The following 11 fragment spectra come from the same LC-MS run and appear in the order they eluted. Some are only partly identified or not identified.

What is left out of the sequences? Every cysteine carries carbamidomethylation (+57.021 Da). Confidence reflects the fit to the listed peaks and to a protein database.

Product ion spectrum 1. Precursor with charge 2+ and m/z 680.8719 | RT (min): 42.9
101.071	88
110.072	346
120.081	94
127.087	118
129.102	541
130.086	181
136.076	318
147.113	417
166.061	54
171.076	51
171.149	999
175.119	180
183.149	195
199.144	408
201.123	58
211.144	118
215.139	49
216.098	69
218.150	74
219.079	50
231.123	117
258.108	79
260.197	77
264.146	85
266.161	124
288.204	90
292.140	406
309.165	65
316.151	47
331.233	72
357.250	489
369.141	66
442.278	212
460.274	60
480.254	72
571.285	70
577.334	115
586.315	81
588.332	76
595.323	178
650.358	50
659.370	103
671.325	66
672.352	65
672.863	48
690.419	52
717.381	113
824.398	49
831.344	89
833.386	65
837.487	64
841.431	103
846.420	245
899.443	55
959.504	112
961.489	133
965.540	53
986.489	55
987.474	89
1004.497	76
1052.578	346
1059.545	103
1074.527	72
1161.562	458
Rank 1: K(carb)HSQFIGYPIK
Conf.: 85%
Other possibilities: something else (prob. 15%)
From protein: Histidine kinase/HSP90-like ATPase domain-containing protein (DPMN_094843, A0A9D4L5F0)
Residues the ladder does not order: none
Peaks accounted for:
mz,ion
129.102,y(1)-H2O
357.250,y(3)
147.113,y(1)
292.140,b(2)-NH3
110.072,imm(H)
1052.578,y(9)
136.076,imm(Y)
130.086,y(1)-NH3
595.323,y(10)^2
577.334,y(5)
841.431,b(7)
120.081,imm(F)
987.474,b(8)-NH3
101.071,imm(Q)
586.315,y(10)-H2O^2
260.197,y(2)
1004.497,b(8)
671.325,b(5)
309.165,b(2)
837.487,y(7)
986.489,b(8)-H2O
965.540,y(8)
690.419,y(6)
824.398,b(7)-NH3

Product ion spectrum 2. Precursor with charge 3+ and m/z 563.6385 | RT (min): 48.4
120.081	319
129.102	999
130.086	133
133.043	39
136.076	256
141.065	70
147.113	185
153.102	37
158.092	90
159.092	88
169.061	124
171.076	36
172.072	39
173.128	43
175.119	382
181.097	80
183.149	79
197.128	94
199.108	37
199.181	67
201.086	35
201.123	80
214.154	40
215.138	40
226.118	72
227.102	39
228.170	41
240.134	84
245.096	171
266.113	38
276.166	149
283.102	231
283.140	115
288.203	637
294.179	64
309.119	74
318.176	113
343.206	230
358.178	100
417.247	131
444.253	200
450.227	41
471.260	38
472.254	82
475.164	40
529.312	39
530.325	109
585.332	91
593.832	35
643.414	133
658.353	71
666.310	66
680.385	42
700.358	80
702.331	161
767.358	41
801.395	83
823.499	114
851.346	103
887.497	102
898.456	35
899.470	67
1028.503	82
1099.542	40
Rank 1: VKDTEEVPM(ox)ILVGNK selected as M+1
Conf.: 99%
Other possibilities: -
From protein: small monomeric GTPase (DPMN_121582, A0A9D4GQZ5)
Residues the ladder does not order: V1-K2, D3-T4, G13-N14
Peaks accounted for:
mz,ion
129.102,y(1)-H2O
444.253,b(4)
147.113,y(1)
702.331,b(6)
643.414,y(6)
130.086,y(1)-NH3
417.247,y(4)
823.499,y(8)-CH4SO
318.176,y(3)
530.325,y(5)
887.497,y(8)
801.395,b(7)
228.170,b(2)
898.456,b(8)

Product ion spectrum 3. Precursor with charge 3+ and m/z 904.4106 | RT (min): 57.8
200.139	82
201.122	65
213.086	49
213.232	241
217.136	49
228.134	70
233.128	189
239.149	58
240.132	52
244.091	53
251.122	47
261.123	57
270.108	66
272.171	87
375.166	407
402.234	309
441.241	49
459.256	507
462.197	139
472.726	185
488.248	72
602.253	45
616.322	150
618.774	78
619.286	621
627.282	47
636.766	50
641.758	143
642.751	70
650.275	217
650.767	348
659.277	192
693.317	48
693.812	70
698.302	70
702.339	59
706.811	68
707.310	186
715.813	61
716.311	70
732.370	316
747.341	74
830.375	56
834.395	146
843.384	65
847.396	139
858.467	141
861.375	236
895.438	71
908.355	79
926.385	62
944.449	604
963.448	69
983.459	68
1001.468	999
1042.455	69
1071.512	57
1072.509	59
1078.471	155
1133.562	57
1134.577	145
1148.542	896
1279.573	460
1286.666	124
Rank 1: QKEM(ox)HGESPYNIMFGPDICGPGTK selected as M+2
Conf.: 85%
Other possibilities: something else (prob. 15%)
From protein: Calreticulin (DPMN_030533, A0A9D4RI67)
Residues the ladder does not order: Q1-Y10, P21-K24
Peaks accounted for:
mz,ion
1001.468,y(10)
1148.542,y(11)
619.286,y(6)
944.449,y(9)
459.256,y(5)
1279.573,y(12)
375.166,int. PYN
650.767,b(11)-NH3^2
732.370,y(7)
402.234,y(4)
650.275,b(11)-H2O^2
659.277,b(11)^2
233.128,int. PY-CO
707.310,b(12)-NH3^2
472.726,y(9)^2
462.197,int. SPYN
847.396,y(8)
200.139,int. NI-CO
488.248,int. PYNI
228.134,int. NI
716.311,b(12)^2 M+1
983.459,y(10)-H2O
706.811,b(12)-H2O^2
270.108,int. GPD
715.813,b(12)^2
239.149,b(2)-H2O
261.123,int. PY
830.375,y(8)-NH3
240.132,b(2)-NH3
441.241,y(5)-H2O
213.086,int. PD
602.253,b(10)^2

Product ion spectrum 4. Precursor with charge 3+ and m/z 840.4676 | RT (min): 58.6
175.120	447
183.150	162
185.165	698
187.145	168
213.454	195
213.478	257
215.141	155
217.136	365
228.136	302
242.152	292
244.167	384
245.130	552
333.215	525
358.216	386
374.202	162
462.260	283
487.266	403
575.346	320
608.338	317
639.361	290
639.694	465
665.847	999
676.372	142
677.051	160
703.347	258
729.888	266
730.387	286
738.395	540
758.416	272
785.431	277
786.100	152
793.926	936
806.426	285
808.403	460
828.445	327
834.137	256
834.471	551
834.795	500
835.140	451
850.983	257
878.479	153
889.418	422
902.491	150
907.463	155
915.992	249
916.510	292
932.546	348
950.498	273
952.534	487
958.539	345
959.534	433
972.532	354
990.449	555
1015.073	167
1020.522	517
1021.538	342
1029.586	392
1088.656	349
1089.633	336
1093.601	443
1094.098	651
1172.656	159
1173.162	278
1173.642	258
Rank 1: RINLGVGAYRDDAGKPFILESVK selected as M+1
Conf.: 90%
Other possibilities: -
From protein: Aspartate aminotransferase (DPMN_173417, A0A9D4E5F0)
Residues the ladder does not order: R1-D11, A13-G14, P16-F17, S21-K23
Peaks accounted for:
mz,ion
665.847,b(12)^2
793.926,b(15)^2
1094.098,b(20)^2 M+1
834.471,p-NH3^3
333.215,y(3)
1093.601,b(20)^2
358.216,int. PFI
972.532,b(18)^2
932.546,y(8)
575.346,y(5)
608.338,b(11)^2
228.136,int. VGA
730.387,b(14)^2 M+1
462.260,y(4)
1173.162,y(22)-H2O^2 M+1
729.888,b(14)^2
834.137,p-H2O^3
915.992,b(17)^2
1172.656,y(22)-H2O^2

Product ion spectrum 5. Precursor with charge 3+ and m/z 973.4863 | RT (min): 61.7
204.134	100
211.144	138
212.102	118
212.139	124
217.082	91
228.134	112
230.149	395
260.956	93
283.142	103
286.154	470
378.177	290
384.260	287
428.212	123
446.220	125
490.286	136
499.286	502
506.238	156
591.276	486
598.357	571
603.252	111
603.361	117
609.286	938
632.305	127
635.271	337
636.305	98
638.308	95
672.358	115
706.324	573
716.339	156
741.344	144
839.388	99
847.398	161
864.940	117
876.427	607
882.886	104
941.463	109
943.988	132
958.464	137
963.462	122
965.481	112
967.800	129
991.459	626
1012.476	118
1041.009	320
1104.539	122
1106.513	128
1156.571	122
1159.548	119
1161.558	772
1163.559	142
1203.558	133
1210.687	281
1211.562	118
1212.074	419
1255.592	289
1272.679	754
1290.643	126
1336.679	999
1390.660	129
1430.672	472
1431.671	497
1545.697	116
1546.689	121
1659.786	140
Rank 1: VDKGVVPLAGTDGESTTQGLDGLAEQCAK selected as M+2
Conf.: 90%
Other possibilities: -
From protein: Fructose-bisphosphate aldolase (DPMN_014595, A0A9D4N9G8)
Residues the ladder does not order: V1-V5, P7-T16, T17-Q18, G22-L23, C27-K29
Peaks accounted for:
mz,ion
1161.558,y(11)
991.459,y(9)
876.427,y(8)
706.324,y(6)
598.357,b(6)
499.286,b(5)
635.271,y(5)
1041.009,b(22)-NH3^2
378.177,y(3)
384.260,int. KGVV
506.238,y(4)
1390.660,y(13)
1104.539,y(10)
1012.476,b(21)-NH3^2
636.305,y(12)-H2O^2

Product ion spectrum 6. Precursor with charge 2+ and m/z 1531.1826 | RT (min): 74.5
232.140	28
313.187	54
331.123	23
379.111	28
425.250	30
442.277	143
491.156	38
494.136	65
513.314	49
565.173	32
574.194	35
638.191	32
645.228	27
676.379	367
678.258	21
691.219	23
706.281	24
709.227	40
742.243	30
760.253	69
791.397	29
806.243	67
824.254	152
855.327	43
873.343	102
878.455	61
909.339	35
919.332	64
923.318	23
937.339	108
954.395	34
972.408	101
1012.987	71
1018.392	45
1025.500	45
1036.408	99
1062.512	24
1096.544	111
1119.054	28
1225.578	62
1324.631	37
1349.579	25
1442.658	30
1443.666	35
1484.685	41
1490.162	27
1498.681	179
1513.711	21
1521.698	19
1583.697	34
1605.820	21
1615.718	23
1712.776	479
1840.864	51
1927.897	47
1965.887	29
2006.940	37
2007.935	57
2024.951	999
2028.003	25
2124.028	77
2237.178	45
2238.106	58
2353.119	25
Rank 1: SGDACM(ox)ADLVPSKPMCVEAFSDYAPLGR selected as M+1
Conf.: 99%
Other possibilities: -
From protein: Elongation factor 1-alpha (DPMN_070061, A0A9D3Z4Q3)
Residues the ladder does not order: S1-A4, C16-V17, F20-S21, P25-L26, G27-R28
Peaks accounted for:
mz,ion
2024.951,y(18)
1712.776,y(15)
676.379,y(6)
1498.681,p-CH4SO^2
824.254,b(8)
442.277,y(4)
1096.544,y(10)
937.339,b(9)
873.343,b(9)-CH4SO
972.408,b(10)-CH4SO
1036.408,b(10)
2124.028,y(19)
1012.987,y(18)^2
760.253,b(8)-CH4SO
806.243,b(8)-H2O
494.136,int. DACM(ox)
919.332,b(9)-H2O
1225.578,y(11)
2007.935,y(18)-NH3
313.187,int. PSK
1840.864,y(16)
513.314,y(5)
1927.897,y(17)
1018.392,b(10)-H2O
1025.500,y(9)
1484.685,y(13)
709.227,b(7)
491.156,b(5)
2006.940,y(18)-H2O
574.194,b(6)-CH4SO
909.339,a(9)
638.191,b(6)
425.250,y(4)-NH3
791.397,y(7)
232.140,y(2)
1119.054,y(20)^2
379.111,int. ACM(ox)
645.228,b(7)-CH4SO
1349.579,b(25)-H2O^2
1062.512,y(19)^2
1615.718,y(14)
691.219,b(7)-H2O
331.123,b(4)
1521.698,p-H2O^2

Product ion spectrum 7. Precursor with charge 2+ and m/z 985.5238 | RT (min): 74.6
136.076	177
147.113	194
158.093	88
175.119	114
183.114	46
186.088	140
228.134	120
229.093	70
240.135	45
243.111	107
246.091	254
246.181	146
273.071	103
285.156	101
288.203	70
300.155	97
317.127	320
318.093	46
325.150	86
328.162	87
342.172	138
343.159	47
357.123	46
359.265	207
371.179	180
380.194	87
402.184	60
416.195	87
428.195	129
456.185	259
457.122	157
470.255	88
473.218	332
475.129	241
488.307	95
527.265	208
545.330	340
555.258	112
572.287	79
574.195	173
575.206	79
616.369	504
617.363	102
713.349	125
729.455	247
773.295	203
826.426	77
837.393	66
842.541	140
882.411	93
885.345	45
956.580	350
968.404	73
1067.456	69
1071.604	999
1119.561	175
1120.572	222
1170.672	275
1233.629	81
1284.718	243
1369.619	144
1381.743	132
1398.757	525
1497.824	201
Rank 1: GVMNAVNNVN(deam)NIIAGELVK
Conf.: 90%
Other possibilities: GVMNAVNNVNN(deam)IIAGELVK (prob. 5%)
From protein: Enolase (DPMN_159151, A0A9D4IQG2)
Residues the ladder does not order: G1-N4
Peaks accounted for (top candidate):
mz,ion
1071.604,y(10)
1398.757,y(13)
616.369,y(6)
956.580,y(9)
545.330,y(5)
473.218,b(5)
317.127,int. MNA
1170.672,y(11)
246.091,int. MN
729.455,y(7)
1284.718,y(12)
359.265,y(3)
1497.824,y(14)
147.113,y(1)
246.181,y(2)
186.088,int. NA
842.541,y(8)
1381.743,y(13)-NH3
228.134,int. NI
555.258,b(6)-NH3
285.156,int. NAV
300.155,int. GEL
488.307,y(4)
882.411,b(9)-NH3
158.093,int. NA-CO
328.162,int. VNN
416.195,int. VMNA
572.287,b(6)
229.093,int. NN
402.184,b(4)
343.159,int. N(deam)NI

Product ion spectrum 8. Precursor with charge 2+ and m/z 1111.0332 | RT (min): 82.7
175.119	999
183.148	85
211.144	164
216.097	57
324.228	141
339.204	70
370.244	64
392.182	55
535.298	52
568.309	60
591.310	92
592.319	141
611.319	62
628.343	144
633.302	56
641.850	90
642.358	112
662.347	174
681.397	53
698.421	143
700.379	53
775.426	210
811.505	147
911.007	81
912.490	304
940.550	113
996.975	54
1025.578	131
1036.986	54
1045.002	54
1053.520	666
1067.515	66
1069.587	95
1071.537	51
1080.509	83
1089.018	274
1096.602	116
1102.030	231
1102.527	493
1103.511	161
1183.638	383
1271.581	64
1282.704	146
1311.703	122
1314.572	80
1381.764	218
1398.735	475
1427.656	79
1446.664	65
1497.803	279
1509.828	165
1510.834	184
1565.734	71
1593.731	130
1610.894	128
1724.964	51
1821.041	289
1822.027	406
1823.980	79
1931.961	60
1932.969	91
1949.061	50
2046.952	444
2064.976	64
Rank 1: unknown

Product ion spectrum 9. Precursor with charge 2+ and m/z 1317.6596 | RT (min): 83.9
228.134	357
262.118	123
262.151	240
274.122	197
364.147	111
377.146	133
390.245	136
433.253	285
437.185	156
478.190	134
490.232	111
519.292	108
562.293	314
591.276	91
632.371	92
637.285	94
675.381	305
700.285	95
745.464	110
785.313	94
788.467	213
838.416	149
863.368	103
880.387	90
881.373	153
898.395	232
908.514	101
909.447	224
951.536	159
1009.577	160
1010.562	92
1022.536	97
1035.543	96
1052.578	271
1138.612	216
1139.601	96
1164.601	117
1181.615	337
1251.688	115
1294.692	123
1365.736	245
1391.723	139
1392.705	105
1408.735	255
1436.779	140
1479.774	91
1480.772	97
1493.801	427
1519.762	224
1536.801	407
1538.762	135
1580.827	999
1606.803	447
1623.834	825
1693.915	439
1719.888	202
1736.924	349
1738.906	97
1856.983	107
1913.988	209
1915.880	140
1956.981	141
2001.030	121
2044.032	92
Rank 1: INFDTSGYISGANIETYLLEK(carb)SR
Conf.: 85%
Other possibilities: something else (prob. 15%)
From protein: Myosin motor domain-containing protein (DPMN_026642, A0A9D4RDQ0)
Residues the ladder does not order: I1-N2, F3-D4, G7-Y8, S22-R23
Peaks accounted for:
mz,ion
1623.834,y(14)
1606.803,y(14)-NH3
1536.801,y(13)
228.134,b(2)
1736.924,y(15)
1181.615,y(9)
562.293,y(4)
675.381,y(5)
433.253,y(3)
1052.578,y(8)
1408.735,y(11)
262.151,y(2)
898.395,b(8)
1519.762,y(13)-NH3
788.467,y(6)
1719.888,y(15)-NH3
951.536,y(7)
881.373,b(8)-NH3
1956.981,y(17)
1391.723,y(11)-NH3
478.190,int. NFDT
377.146,int. NFD
1294.692,y(10)
262.118,int. NF
1164.601,y(9)-NH3
490.232,b(4)
1022.536,y(18)^2
1480.772,y(12) M+1
1035.543,y(8)-NH3
2044.032,y(18)
591.276,b(5)
1479.774,y(12)
880.387,b(8)-H2O

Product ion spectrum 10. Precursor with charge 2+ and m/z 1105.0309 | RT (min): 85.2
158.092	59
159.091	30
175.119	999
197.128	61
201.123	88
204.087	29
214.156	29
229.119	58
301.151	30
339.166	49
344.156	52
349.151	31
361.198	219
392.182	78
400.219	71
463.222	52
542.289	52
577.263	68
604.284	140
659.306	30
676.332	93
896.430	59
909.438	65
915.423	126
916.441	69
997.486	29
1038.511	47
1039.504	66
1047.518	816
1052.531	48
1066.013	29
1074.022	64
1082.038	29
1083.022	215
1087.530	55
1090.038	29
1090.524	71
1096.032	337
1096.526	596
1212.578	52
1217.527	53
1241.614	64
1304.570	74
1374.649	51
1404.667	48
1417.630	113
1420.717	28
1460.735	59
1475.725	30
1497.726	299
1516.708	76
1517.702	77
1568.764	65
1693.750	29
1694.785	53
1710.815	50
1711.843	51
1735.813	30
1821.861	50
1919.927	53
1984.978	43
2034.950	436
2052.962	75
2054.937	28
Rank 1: not identified

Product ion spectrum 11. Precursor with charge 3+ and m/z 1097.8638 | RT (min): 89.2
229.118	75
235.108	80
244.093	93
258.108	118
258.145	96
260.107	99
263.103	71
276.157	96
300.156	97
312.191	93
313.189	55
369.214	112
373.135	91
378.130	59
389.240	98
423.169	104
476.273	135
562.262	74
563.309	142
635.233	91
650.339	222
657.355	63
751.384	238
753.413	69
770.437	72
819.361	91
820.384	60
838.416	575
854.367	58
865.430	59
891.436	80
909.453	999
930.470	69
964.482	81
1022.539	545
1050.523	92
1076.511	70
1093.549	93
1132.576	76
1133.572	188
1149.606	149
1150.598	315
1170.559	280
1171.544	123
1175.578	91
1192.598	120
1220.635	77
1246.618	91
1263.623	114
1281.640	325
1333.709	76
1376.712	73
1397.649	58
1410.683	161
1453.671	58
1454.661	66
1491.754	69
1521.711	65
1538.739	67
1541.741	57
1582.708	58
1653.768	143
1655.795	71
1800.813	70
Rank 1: DIKEK(carb)LCYVALDFDQEMQIASTSSSLEK
Conf.: 45%
Other possibilities: DIK(carb)EKLCYVALDFDQEMQIASTSSSLEK (prob. 40%)
From protein: Actin (DPMN_090930, A0A9D4KZI6)
Peaks accounted for (top candidate):
mz,ion
909.453,y(9)
838.416,y(8)
1022.539,y(10)
1281.640,y(12)
1150.598,y(11)
751.384,y(7)
650.339,y(6)
1133.572,y(11)-NH3
1410.683,y(13)
1653.768,y(15)
563.309,y(5)
476.273,y(4)
1192.598,b(9)
258.108,int. QE
1263.623,b(10)
423.169,int. CYV
260.107,int. MQ
389.240,y(3)
300.156,int. ALD
258.145,y(2)-H2O
276.157,y(2)
1093.549,b(8)
244.093,int. DQ
1246.618,b(10)-NH3
373.135,int. DQE
1175.578,b(9)-NH3
235.108,int. DF-CO
891.436,y(9)-H2O
1132.576,y(11)-H2O
229.118,b(2)
1376.712,b(11)
770.437,b(6)
263.103,int. DF
1800.813,y(16)
1076.511,b(8)-NH3
1491.754,b(12)
753.413,b(6)-NH3
930.470,b(7)
1538.739,y(14)
1521.711,y(14)-NH3
657.355,b(5)
378.130,int. DFD
313.189,int. QIA

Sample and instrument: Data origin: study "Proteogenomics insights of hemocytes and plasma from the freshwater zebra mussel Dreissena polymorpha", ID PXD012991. The sample was obtained from Dreissena polymorpha. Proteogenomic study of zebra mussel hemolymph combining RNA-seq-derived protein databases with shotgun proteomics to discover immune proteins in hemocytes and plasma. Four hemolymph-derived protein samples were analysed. Digestion was done with trypsin. Run on Q Exactive.